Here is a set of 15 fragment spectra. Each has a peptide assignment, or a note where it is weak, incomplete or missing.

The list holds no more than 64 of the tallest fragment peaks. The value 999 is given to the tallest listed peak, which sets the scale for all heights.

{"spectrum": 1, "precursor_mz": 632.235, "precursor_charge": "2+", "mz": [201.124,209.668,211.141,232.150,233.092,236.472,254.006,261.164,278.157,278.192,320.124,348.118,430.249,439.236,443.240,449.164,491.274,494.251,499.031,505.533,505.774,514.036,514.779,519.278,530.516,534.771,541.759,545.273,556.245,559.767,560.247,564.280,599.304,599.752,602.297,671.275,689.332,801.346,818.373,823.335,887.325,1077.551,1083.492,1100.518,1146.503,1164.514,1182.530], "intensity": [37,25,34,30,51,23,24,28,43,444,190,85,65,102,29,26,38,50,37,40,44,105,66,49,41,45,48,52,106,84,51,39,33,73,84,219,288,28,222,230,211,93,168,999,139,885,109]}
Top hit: DS[Phospho]YESYGNSR[Label:13C(6)] [85%]
PTMs: phosphorylation on S2 and a heavy SILAC label on R10 | Molecular formula: C42[13C]6H69N14O24P | Intensity explained: 14% | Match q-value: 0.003
What each peak is:
| m/z | ion |
|---|---|
| 348.118 | b3-H3PO4 |
| 439.236 | y4 |
| 602.297 | y5 |
| 689.332 | y6 |
| 801.346 | y7-NH3 |
| 818.373 | y7 |

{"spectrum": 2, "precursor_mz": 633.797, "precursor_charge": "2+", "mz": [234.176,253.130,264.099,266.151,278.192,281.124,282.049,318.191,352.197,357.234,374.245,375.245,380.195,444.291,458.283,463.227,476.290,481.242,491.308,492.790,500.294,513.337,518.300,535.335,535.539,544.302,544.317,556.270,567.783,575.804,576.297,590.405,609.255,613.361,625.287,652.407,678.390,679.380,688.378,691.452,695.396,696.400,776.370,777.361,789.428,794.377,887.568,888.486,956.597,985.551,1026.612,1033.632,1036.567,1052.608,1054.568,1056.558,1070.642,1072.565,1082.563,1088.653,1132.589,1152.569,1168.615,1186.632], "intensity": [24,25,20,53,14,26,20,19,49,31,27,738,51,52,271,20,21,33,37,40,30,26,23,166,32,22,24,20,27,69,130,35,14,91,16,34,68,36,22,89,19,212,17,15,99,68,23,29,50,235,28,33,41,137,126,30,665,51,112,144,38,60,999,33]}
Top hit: NS[Phospho]PVTK[Label:2H(4)]T[Phospho]PPR[Label:13C(6)] [99%]
PTMs: phosphorylation on S2, a SILAC label on K6, phosphorylation on T7 and a heavy SILAC label on R10 | Molecular formula: C41[13C]6H79[2H]4N15O21P2 | Intensity explained: 35% | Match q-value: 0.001
What each peak is:
| m/z | ion |
|---|---|
| 278.192 | y2 |
| 281.124 | b3-H3PO4 |
| 282.049 | b2 |
| 357.234 | y3-H2O |
| 375.245 | y3 |
| 380.195 | b4-H3PO4 |
| 444.291 | y8-H3PO4++ |
| 458.283 | y4-H3PO4 |
| 481.242 | b5-H3PO4 |
| 590.405 | y5-H3PO4 |
| 613.361 | b6-H3PO4 |
| 625.287 | p-NH3++ |
| 688.378 | y5 |
| 691.452 | y6-H3PO4 |
| 789.428 | y6 |
| 794.377 | b7-H3PO4 |
| 887.568 | y8-H3PO4 |
| 985.551 | y8 |
| 1054.568 | y9-H3PO4 |

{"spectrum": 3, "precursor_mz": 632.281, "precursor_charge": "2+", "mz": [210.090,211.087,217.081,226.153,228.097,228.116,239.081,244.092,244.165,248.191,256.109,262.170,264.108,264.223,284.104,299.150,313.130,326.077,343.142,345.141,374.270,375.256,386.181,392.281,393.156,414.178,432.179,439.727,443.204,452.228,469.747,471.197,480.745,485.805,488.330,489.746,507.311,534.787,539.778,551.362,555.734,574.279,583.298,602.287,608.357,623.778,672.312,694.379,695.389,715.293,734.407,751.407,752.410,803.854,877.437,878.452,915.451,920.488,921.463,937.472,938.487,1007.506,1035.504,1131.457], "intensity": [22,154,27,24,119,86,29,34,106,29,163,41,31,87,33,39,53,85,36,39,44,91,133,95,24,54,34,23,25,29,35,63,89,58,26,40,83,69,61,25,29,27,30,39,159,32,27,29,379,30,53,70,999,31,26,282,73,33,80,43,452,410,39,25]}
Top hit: SAS[Phospho]WGSTDQLK[Label:2H(4)] [95%] / S[Phospho]ASWGSTDQLK[Label:2H(4)] [5%]
Positional isomers that this scan does not fully resolve.
PTMs: phosphorylation on S3 and a SILAC label on K11 | Molecular formula: C50H75[2H]4N14O22P | Intensity explained: 61%
What each peak is, assuming the first:
| m/z | ion |
|---|---|
| 217.081 | internal TD |
| 228.097 | b3-H3PO4 |
| 244.092 | internal DQ |
| 264.223 | y2 |
| 326.077 | b3 |
| 345.141 | internal TDQ |
| 374.270 | y3-H2O |
| 375.256 | y3-NH3 |
| 392.281 | y3 |
| 414.178 | b4-H3PO4 |
| 469.747 | y8++ |
| 471.197 | b5-H3PO4 |
| 507.311 | y4 |
| 539.778 | y10-H3PO4++ |
| 583.298 | p-H3PO4++ |
| 608.357 | y5 |
| 695.389 | y6 |
| 734.407 | y7-H2O |
| 752.410 | y7 |
| 920.488 | y8-H2O |
| 921.463 | y8-NH3 |
| 938.487 | y8 |
| 1007.506 | y9-H3PO4 |

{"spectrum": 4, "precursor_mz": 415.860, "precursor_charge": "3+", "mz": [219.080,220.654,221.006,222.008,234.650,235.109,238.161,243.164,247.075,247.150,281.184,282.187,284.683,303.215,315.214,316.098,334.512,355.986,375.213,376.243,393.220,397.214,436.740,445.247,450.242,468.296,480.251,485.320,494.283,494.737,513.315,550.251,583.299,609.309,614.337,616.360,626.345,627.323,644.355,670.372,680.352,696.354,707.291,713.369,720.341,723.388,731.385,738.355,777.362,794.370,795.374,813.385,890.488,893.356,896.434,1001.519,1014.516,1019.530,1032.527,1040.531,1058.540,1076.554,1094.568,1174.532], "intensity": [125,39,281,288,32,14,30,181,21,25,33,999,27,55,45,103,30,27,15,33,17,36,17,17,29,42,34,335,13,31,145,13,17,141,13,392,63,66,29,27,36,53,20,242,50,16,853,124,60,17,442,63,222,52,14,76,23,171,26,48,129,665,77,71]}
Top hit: AGETR[Label:13C(6)]FT[Phospho]DTR[Label:13C(6)] [90%] / AGET[Phospho]R[Label:13C(6)]FTDTR[Label:13C(6)] [10%]
Positional isomers that this scan does not fully resolve.
PTMs: a heavy SILAC label on R5, phosphorylation on T7 and a heavy SILAC label on R10 | Molecular formula: C35[13C]12H77N16O21P | Intensity explained: 32%
What each peak is, assuming the first:
| m/z | ion |
|---|---|
| 282.187 | y2 |
| 393.220 | internal ETR[Label:13C(6)] |
| 397.214 | y3 |
| 450.242 | internal GETR[Label:13C(6)] |
| 480.251 | y4-H3PO4 |
| 494.737 | y7++ |
| 550.251 | y8-H2O++ |
| 627.323 | y5-H3PO4 |
| 707.291 | y5-H2O |
| 890.488 | y7-H3PO4 |
| 1019.530 | y8-H3PO4 |
| 1076.554 | y9-H3PO4 |
| 1174.532 | y9 |

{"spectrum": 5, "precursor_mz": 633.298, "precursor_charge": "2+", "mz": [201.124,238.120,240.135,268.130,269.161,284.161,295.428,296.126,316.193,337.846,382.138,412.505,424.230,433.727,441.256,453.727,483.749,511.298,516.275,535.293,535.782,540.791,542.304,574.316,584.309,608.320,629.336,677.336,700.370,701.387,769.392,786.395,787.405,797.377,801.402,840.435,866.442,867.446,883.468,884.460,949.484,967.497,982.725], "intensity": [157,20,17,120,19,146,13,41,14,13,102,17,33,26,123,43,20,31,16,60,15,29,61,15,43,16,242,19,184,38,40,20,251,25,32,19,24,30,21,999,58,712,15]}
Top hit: SLT[Phospho]PSASTPYR[Label:13C(6)] [99%]
PTMs: phosphorylation on T3 and a heavy SILAC label on R11 | Molecular formula: C45[13C]6H83N14O21P | Intensity explained: 81% | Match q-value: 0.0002
What each peak is:
| m/z | ion |
|---|---|
| 201.124 | b2 |
| 284.161 | b3-H3PO4 |
| 382.138 | b3 |
| 424.230 | y3-NH3 |
| 433.727 | y8-H2O++ |
| 441.256 | y3 |
| 540.791 | y10-H3PO4++ |
| 542.304 | y4 |
| 584.309 | p-H3PO4++ |
| 629.336 | y5 |
| 700.370 | y6 |
| 769.392 | y7-H2O |
| 787.405 | y7 |
| 866.442 | y8-H2O |
| 884.460 | y8 |
| 967.497 | y9-H3PO4 |

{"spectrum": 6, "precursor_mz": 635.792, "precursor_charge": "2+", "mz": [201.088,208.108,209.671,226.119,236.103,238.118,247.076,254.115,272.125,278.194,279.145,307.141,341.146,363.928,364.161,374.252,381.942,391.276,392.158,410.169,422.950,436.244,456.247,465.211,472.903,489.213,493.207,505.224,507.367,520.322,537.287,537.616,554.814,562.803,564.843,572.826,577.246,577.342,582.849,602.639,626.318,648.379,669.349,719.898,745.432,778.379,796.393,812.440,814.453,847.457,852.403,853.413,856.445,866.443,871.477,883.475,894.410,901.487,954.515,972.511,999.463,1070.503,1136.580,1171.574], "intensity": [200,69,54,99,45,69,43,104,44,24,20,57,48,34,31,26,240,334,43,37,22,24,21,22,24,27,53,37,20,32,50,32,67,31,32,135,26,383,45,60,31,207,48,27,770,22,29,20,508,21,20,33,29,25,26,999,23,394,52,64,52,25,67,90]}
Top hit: EAASS[Phospho]PAGEPLR[Label:13C(6)] [98%]
PTMs: phosphorylation on S5 and a heavy SILAC label on R12 | Molecular formula: C43[13C]6H82N15O22P | Intensity explained: 51%
What each peak is:
| m/z | ion |
|---|---|
| 201.088 | b2 |
| 226.119 | internal PAG |
| 254.115 | b3-H2O |
| 272.125 | b3 |
| 341.146 | b4-H2O |
| 374.252 | y3-NH3 |
| 391.276 | y3 |
| 520.322 | y4 |
| 577.342 | y5 |
| 648.379 | y6 |
| 745.432 | y7 |
| 814.453 | y8-H3PO4 |
| 901.487 | y9-H3PO4 |
| 999.463 | y9 |
| 1070.503 | y10 |

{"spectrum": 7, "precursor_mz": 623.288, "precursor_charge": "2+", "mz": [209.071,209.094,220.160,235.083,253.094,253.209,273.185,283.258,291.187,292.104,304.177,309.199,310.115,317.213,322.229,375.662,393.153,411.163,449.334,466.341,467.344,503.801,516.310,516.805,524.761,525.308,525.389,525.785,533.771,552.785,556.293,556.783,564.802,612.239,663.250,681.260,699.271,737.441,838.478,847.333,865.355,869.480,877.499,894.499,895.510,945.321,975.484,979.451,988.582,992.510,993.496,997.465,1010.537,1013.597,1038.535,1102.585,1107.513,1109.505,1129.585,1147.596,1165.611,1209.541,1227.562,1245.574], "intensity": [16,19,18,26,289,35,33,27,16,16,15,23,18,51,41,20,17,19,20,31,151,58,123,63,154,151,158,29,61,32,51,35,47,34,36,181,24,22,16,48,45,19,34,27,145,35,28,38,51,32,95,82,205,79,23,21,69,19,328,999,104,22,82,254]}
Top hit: HDGTSNS[Phospho]PSK[Label:2H(4)]K[Label:2H(4)] [85%] / HDGTSNSPS[Phospho]K[Label:2H(4)]K[Label:2H(4)] [10%]
Positional isomers that this scan does not fully resolve.
PTMs: phosphorylation on S7, a SILAC label on K10 and a SILAC label on K11 | Molecular formula: C46H69[2H]8N16O22P | Intensity explained: 34% | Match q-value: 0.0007
What each peak is, assuming the first:
| m/z | ion |
|---|---|
| 235.083 | b2-H2O |
| 253.094 | b2 |
| 283.258 | y2 |
| 292.104 | b3-H2O |
| 310.115 | b3 |
| 317.213 | internal PSK[Label:2H(4)] |
| 393.153 | b4-H2O |
| 411.163 | b4 |
| 449.334 | y4-H2O |
| 467.344 | y4 |
| 612.239 | b6 |
| 681.260 | b7-H3PO4 |
| 737.441 | y7-H3PO4 |
| 895.510 | y9-H3PO4 |
| 945.321 | b9-H2O |
| 975.484 | y9-H2O |
| 993.496 | y9 |
| 997.465 | b10-H3PO4 |
| 1010.537 | y10-H3PO4 |
| 1245.574 | p |

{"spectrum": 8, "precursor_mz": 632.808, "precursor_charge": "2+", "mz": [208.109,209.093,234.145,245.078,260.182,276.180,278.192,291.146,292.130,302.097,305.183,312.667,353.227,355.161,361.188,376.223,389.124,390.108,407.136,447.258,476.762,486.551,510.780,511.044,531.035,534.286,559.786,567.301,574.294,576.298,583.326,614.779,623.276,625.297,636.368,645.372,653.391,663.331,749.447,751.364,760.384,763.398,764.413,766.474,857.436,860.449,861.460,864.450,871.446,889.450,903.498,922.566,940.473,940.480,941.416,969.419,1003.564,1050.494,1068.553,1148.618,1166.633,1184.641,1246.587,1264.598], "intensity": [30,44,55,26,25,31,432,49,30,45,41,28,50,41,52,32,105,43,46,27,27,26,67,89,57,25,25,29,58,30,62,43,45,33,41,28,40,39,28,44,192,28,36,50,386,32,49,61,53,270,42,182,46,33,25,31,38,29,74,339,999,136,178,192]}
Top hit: EDGVLGSR[Label:13C(6)]S[Phospho]PR[Label:13C(6)] [95%]
PTMs: a heavy SILAC label on R8, phosphorylation on S9 and a heavy SILAC label on R11 | Molecular formula: C35[13C]12H82N17O21P | Intensity explained: 23%
What each peak is:
| m/z | ion |
|---|---|
| 245.078 | b2 |
| 260.182 | y2-H2O |
| 278.192 | y2 |
| 302.097 | b3 |
| 510.780 | y9++ |
| 653.391 | y6-H3PO4 |
| 751.364 | y6 |
| 766.474 | y7-H3PO4 |
| 864.450 | y7 |
| 889.450 | b9-H3PO4 |
| 922.566 | y9-H3PO4 |
| 969.419 | b9-H2O |

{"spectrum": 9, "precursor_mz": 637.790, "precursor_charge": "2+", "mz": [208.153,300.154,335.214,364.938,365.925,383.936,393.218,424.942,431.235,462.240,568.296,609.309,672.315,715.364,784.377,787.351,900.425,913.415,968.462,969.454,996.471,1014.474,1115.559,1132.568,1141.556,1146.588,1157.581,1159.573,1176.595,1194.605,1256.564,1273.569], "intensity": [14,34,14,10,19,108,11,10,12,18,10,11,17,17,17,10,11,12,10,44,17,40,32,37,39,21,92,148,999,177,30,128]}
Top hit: R[Label:13C(6)]TES[Phospho]FHSYR[Label:13C(6)] [90%]
PTMs: a heavy SILAC label on R1, phosphorylation on S4 and a heavy SILAC label on R9 | Molecular formula: C39[13C]12H76N17O19P | Intensity explained: 8% | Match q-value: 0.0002
What each peak is:
| m/z | ion |
|---|---|
| 393.218 | b3 |
| 431.235 | y3 |
| 462.240 | b4-H3PO4 |
| 568.296 | y4 |
| 609.309 | b5-H3PO4 |
| 715.364 | y5 |
| 784.377 | y6-H3PO4 |
| 913.415 | y7-H3PO4 |
| 996.471 | b8-H3PO4 |
| 1014.474 | y8-H3PO4 |

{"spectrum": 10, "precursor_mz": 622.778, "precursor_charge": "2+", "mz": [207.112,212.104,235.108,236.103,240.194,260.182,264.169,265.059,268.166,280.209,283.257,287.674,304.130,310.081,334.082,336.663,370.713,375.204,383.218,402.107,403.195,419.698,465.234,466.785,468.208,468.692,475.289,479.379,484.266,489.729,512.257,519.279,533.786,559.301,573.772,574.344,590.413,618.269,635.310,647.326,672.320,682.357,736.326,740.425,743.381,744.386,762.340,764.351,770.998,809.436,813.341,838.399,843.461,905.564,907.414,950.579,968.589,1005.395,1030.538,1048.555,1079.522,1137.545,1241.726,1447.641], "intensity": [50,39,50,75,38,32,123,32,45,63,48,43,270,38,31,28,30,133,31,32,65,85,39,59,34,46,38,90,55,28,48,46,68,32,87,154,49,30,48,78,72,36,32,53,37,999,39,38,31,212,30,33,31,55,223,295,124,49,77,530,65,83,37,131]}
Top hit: AYS[Phospho]VPGAGGHSR[Label:13C(6)] [99%]
PTMs: phosphorylation on S3 and a heavy SILAC label on R12 | Molecular formula: C43[13C]6H76N17O19P | Intensity explained: 29% | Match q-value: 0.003
What each peak is:
| m/z | ion |
|---|---|
| 207.112 | a2 |
| 235.108 | b2 |
| 268.166 | y2 |
| 304.130 | b3-H3PO4 |
| 402.107 | b3 |
| 403.195 | b4-H3PO4 |
| 519.279 | y5 |
| 647.326 | y7 |
| 744.386 | y8 |
| 843.461 | y9 |

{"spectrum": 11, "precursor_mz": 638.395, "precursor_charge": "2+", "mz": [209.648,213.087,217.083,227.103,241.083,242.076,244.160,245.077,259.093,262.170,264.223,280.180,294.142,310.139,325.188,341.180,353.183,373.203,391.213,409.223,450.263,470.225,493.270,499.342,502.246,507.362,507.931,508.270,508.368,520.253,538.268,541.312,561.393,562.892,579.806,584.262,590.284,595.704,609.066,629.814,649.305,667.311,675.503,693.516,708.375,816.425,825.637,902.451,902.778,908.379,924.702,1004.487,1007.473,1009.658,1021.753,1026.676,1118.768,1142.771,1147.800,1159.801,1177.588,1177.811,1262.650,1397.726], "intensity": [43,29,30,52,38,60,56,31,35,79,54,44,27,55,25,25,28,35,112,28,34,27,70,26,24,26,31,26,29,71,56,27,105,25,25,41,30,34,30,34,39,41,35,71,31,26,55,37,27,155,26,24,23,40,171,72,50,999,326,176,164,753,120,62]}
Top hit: S[Phospho]SPVK[Label:2H(4)]K[Label:2H(4)]PSLLK[Label:2H(4)] [50%] / SS[Phospho]PVK[Label:2H(4)]K[Label:2H(4)]PSLLK[Label:2H(4)] [40%]
Positional isomers that this scan does not fully resolve.
What each peak is, assuming the first:
| m/z | ion |
|---|---|
| 264.223 | y2 |
| 353.183 | b4-H3PO4 |
| 561.393 | y5 |
| 675.503 | y6-H2O |
| 693.516 | y6 |
| 825.637 | y7 |
| 924.702 | y8 |
| 1021.753 | y9 |

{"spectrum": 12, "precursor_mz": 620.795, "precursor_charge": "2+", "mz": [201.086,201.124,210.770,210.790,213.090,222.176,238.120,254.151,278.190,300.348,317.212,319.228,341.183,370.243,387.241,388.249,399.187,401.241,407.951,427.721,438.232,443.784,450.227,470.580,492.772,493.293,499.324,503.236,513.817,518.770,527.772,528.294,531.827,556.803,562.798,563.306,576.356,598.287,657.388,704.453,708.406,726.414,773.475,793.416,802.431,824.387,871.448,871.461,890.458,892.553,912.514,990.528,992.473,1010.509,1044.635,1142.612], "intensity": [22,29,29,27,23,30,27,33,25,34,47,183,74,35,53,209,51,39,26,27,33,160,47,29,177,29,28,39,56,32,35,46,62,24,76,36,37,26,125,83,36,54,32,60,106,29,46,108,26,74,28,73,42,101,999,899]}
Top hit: SALS[Phospho]PSK[Label:2H(4)]S[Phospho]PAK[Label:2H(4)] [98%]
PTMs: phosphorylation on S4, a SILAC label on K7, phosphorylation on S8 and a SILAC label on K11 | Molecular formula: C46H75[2H]8N13O22P2 | Intensity explained: 26%
What each peak is:
| m/z | ion |
|---|---|
| 222.176 | y2 |
| 254.151 | b3-H2O |
| 317.212 | internal PSK[Label:2H(4)] |
| 319.228 | y3 |
| 341.183 | b4-H3PO4 |
| 388.249 | y4-H3PO4 |
| 438.232 | b5-H3PO4 |
| 492.772 | y9-H3PO4++ |
| 528.294 | y10-H3PO4++ |
| 657.388 | b7-H3PO4 |
| 704.453 | y7-H3PO4 |
| 802.431 | y7 |
| 824.387 | b8-H3PO4 |
| 871.448 | y8-H3PO4 |
| 992.473 | b10-H3PO4 |

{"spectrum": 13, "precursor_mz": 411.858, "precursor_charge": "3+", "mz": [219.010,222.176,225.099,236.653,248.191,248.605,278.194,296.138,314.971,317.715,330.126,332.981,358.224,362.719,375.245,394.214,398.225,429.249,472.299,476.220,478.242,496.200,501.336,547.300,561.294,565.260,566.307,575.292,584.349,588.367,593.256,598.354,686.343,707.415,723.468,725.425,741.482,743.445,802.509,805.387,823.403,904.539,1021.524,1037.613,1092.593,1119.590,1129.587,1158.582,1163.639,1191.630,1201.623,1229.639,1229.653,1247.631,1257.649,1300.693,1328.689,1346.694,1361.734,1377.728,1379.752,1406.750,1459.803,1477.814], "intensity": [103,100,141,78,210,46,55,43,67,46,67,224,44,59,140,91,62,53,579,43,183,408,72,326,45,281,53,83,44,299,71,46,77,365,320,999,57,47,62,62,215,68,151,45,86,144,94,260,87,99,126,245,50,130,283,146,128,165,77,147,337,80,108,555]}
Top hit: R[Label:13C(6)]S[Phospho]PS[Phospho]PAPPPR[Label:13C(6)] [90%]
PTMs: a heavy SILAC label on R1, phosphorylation on S2, phosphorylation on S4 and a heavy SILAC label on R10 | Molecular formula: C34[13C]12H78N16O19P2 | Intensity explained: 15% | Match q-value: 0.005
What each peak is:
| m/z | ion |
|---|---|
| 236.653 | y4++ |
| 248.605 | b4-H3PO4++ |
| 278.194 | y2 |
| 330.126 | b2 |
| 358.224 | y3-NH3 |
| 375.245 | y3 |
| 472.299 | y4 |
| 496.200 | b4-H3PO4 |
| 593.256 | b5-H3PO4 |

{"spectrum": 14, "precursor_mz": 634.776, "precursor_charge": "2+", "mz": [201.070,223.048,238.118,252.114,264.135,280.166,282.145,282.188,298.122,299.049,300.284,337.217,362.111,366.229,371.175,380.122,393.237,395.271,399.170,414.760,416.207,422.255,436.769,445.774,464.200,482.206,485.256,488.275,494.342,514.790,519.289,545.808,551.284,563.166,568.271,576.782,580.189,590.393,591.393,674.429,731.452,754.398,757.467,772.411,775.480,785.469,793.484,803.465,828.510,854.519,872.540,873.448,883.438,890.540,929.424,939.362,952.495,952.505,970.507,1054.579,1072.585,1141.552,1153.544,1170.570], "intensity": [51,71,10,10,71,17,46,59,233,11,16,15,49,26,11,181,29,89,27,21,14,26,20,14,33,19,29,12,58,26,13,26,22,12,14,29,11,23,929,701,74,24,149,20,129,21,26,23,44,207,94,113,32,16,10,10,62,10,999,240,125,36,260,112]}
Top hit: S[Phospho]MPTT[Phospho]PVLTR[Label:13C(6)] [99%]
PTMs: phosphorylation on S1, phosphorylation on T5 and a heavy SILAC label on R10 | Molecular formula: C41[13C]6H85N13O21P2S | Intensity explained: 66% | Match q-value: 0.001
What each peak is:
| m/z | ion |
|---|---|
| 201.070 | b2-H3PO4 |
| 282.188 | y2 |
| 298.122 | b3-H3PO4 |
| 299.049 | b2 |
| 362.111 | internal PTT[Phospho]-H2O |
| 380.122 | internal PTT[Phospho] |
| 395.271 | y3 |
| 399.170 | b4-H3PO4 |
| 436.769 | y8-H3PO4++ |
| 494.342 | y4 |
| 551.284 | y9++ |
| 580.189 | b5-H3PO4 |
| 591.393 | y5 |
| 674.429 | y6-H3PO4 |
| 754.398 | y6-H2O |
| 772.411 | y6 |
| 775.480 | y7-H3PO4 |
| 872.540 | y8-H3PO4 |
| 873.448 | y7 |
| 952.495 | y8-H2O |
| 970.507 | y8 |

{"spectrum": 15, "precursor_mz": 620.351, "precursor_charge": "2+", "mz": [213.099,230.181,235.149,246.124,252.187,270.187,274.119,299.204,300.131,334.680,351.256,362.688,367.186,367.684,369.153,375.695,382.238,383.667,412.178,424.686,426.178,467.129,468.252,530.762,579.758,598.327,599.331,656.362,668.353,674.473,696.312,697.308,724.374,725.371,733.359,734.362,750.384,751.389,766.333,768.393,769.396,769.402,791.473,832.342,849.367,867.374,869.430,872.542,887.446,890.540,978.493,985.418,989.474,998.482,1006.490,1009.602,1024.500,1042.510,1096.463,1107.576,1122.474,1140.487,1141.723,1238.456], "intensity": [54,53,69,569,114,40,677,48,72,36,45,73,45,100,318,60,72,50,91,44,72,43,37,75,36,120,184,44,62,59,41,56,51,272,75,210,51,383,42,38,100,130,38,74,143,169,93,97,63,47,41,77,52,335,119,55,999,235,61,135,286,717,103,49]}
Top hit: K[Label:2H(4)]HES[Phospho]PLLVTK[Label:2H(4)] [80%]
What each peak is:
| m/z | ion |
|---|---|
| 252.187 | y2 |
| 270.187 | b2 |
| 351.256 | y3 |
| 468.252 | b4-H3PO4 |
| 674.473 | y6 |
| 791.473 | b7-H3PO4 |
| 872.542 | y8-H3PO4 |
| 890.540 | b8-H3PO4 |
| 1009.602 | y9-H3PO4 |
| 1107.576 | y9 |

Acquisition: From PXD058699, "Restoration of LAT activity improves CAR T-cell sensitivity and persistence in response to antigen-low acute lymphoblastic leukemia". The biological source of the sample is Homo sapiens. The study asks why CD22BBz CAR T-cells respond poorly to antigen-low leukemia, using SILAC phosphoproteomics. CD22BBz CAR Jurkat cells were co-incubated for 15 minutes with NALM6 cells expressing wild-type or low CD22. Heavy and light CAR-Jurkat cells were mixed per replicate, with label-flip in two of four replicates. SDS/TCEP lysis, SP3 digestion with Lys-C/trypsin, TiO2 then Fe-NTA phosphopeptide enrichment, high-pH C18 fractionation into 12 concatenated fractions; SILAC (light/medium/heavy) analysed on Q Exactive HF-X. Enzyme used for proteolysis: trypsin. Spectra from Q Exactive HF-X. Processing: isotope clusters collapsed and converted to charge 1; other peaks left as measured.